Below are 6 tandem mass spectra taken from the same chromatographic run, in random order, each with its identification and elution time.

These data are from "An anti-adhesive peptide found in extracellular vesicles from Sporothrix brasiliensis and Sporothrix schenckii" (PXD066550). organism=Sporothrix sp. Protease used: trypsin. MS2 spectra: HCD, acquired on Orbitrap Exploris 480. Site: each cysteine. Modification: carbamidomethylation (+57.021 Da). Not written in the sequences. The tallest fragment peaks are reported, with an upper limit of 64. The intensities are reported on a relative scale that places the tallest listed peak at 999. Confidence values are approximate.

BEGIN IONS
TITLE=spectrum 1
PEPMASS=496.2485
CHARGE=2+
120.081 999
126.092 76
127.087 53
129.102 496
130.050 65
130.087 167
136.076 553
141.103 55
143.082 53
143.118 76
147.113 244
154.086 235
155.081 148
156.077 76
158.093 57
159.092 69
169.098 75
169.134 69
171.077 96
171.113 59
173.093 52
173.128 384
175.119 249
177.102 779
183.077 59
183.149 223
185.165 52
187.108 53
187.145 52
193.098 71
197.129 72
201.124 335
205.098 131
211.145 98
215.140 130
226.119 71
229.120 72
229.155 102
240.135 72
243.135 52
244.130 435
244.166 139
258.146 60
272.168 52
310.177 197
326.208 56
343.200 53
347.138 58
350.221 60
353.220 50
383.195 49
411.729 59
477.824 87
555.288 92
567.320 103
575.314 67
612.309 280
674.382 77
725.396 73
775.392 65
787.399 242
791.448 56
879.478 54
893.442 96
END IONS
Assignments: 147.113 y1 +K, 310.177 y2 +Y, 567.320 y5 +GSI, 787.399 y7 +GY, 205.098 b2 +GF, 129.102 y1-H2O, 130.087 y1-NH3, 177.102 a2, 240.135 int. GSI-H2O, 258.146 int. GSI, 120.081 immonium F, 136.076 immonium Y
Hits: {"GFGYGSIYK": "high, 98%"}
tR = 54.7 min

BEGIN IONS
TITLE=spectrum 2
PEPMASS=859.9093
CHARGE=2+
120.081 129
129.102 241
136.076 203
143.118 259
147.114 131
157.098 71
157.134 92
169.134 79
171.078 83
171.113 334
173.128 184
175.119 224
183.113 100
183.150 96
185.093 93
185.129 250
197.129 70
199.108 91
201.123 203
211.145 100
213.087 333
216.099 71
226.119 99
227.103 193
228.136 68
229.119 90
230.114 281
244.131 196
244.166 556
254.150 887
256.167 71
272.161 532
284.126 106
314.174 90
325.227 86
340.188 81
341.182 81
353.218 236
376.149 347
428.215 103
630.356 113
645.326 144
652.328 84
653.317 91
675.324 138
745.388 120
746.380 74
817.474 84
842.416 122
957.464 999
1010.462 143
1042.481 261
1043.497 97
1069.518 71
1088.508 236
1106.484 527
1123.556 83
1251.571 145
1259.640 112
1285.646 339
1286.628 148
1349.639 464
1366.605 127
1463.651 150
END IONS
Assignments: 175.119 y1 +R, 630.356 y5, 745.388 y6 +D, 957.464 y8 +PD, 1088.508 y9 +M, 1251.571 y10 +Y, 1366.605 y11 +D, 1463.651 y12 +P, 185.129 b2 +IA, 256.167 b3 +A, 353.218 b4 +P, 157.134 a2, 325.227 a4, 284.126 int. APD, 376.149 int. PDY, 136.076 immonium Y
Hits: {"IAAPDYMPDDQDVLR": "high, 99%"}
tR = 70.7 min

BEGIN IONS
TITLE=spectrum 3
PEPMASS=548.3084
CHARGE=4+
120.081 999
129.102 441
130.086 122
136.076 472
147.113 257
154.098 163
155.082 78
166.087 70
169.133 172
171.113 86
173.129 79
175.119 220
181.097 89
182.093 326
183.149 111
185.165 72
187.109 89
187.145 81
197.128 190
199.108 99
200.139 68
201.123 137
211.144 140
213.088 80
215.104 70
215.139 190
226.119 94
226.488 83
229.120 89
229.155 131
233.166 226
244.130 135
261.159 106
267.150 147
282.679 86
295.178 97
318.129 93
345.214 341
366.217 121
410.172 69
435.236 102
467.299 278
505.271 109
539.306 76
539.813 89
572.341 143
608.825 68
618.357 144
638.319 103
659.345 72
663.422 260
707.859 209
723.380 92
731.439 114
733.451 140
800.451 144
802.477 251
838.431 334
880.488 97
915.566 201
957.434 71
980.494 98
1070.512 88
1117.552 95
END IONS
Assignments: 147.113 y1 +K, 345.214 y3 +PT, 572.341 y6 +GGI, 980.494 y9 +YNM, 1117.552 y10 +H, 659.345 y12^2 +TV, 707.859 y13^2 +P, 467.299 b4, 282.679 b5^2 +P, 663.422 b6 +V, 129.102 y1-H2O, 130.086 y1-NH3, 120.081 b2-H2O^2, 435.236 int. PTVH, 136.076 immonium Y
Hits: {"KQPIPVLPTVHYNMGGIPTK": "high, 99%"}
tR = 72.1 min

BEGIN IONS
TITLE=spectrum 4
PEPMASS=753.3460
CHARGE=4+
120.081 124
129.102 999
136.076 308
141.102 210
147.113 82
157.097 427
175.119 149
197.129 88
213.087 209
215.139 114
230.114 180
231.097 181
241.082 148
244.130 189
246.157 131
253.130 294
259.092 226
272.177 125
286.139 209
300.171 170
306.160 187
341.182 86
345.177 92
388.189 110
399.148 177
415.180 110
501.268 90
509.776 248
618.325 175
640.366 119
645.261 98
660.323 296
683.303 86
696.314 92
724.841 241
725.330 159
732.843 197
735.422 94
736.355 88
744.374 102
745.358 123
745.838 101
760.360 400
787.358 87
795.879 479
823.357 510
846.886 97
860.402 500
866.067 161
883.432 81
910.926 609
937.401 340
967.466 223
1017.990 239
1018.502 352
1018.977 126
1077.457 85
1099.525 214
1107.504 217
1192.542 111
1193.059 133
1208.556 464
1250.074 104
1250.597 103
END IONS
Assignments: 147.113 y1 +K, 509.776 y8^2, 660.323 y11^2 +GED, 724.841 y12^2 +E, 760.360 y13^2 +A, 795.879 y14^2 +A, 860.402 y15^2 +E, 910.926 y16^2 +T, 967.466 y17^2 +L, 1017.990 y18^2 +T, 1099.525 y19^2 +Y, 1192.542 y21^2 +GE, 1250.074 y22^2 +D, 866.067 y23^3 +P, 157.097 b2 +GV, 286.139 b3 +E, 415.180 b4 +E, 501.268 y8-NH3^2, 787.358 y14-NH3^2, 129.102 a2, 197.129 int. TL-H2O, 213.087 int. PD, 215.139 int. TL, 231.097 int. TE, 241.082 int. EE-H2O, 259.092 int. EE, 399.148 int. EPDG, 120.081 immonium F, 136.076 immonium Y
Hits: {"GVEEPDGEYTLTEAAEGEDGEERRPFK": "high, 99%"}
tR = 63.6 min

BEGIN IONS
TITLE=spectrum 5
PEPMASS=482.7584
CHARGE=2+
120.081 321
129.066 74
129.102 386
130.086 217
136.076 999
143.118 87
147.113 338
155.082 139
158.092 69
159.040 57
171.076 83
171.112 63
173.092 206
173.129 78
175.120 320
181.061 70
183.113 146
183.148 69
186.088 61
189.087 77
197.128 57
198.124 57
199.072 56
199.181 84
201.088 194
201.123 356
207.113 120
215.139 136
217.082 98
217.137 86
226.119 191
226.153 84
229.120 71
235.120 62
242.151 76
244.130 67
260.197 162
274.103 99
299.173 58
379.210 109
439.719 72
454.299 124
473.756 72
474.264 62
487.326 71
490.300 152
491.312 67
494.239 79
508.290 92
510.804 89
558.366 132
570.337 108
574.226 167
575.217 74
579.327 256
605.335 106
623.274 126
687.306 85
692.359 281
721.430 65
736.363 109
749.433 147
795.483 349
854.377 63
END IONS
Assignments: 147.113 y1 +K, 260.197 y2 +L, 487.326 y4 +NI, 558.366 y5 +A, 721.430 y6 +Y, 129.102 y1-H2O, 130.086 y1-NH3, 574.226 b5-H2O, 575.217 b5-NH3, 687.306 b6-H2O, 473.756 precursor-H2O^2, 299.173 int. ANI, 136.076 immonium Y
Hits: {"QDYANILK": "high, 99%"}
tR = 49.2 min

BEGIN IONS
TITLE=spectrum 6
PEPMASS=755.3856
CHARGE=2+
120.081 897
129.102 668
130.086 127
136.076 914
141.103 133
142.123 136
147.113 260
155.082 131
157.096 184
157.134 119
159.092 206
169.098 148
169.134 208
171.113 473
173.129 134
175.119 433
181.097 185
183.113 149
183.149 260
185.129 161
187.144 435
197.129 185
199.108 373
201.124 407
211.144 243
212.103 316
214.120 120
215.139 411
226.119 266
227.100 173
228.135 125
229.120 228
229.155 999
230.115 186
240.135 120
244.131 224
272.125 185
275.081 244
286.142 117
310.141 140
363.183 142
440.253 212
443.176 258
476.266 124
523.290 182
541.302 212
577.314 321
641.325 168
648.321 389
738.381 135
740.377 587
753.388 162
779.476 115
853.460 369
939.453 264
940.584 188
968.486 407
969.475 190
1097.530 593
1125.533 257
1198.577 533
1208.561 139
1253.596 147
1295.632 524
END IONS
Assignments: 175.119 y1 +R, 363.183 y3 +MG, 476.266 y4 +L, 577.314 y5 +T, 740.377 y6 +Y, 853.460 y7 +L, 968.486 y8 +D, 1097.530 y9 +E, 1198.577 y10 +T, 1295.632 y11 +P, 648.321 y11^2, 215.139 b2 +LT, 197.129 b2-H2O, 187.144 a2, 443.176 int. PTED, 136.076 immonium Y
Hits: {"LTPTEDLYTLMGR": "high, 99%"}
tR = 90.8 min